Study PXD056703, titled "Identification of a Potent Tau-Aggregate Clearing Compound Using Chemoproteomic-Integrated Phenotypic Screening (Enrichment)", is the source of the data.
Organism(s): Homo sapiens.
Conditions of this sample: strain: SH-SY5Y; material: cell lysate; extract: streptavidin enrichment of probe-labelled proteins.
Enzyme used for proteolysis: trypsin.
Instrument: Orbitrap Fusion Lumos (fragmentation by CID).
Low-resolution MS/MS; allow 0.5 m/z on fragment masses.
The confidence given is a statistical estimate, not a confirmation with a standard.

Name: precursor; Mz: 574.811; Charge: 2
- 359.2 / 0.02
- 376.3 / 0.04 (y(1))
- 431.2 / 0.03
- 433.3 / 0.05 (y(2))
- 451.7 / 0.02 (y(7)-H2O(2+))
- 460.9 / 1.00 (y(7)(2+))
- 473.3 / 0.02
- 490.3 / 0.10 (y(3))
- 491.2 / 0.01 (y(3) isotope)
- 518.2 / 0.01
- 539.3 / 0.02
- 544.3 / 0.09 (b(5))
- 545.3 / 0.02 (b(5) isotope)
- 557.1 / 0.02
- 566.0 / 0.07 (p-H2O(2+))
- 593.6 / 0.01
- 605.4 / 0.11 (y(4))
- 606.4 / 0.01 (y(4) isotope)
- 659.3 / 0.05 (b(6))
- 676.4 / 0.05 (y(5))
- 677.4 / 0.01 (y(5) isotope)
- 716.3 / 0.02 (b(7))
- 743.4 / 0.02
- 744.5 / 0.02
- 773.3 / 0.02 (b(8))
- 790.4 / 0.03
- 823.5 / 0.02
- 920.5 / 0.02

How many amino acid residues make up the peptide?
The peptide is 9 residues long.

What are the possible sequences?
LDPFADGGK(tmt)
Confidence: 99%
Lower-ranked matches: none

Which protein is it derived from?
Splicing factor 3B subunit 1 (SF3B1, O75533), residues 133 to 141.

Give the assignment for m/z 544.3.
That peak, m/z 544.3, is b(5): the first 5 residues (LDPFA), charge 1+.

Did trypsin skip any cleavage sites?
The peptide contains none.

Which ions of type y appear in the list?
y1, y2, y3, y4, y5 and y7.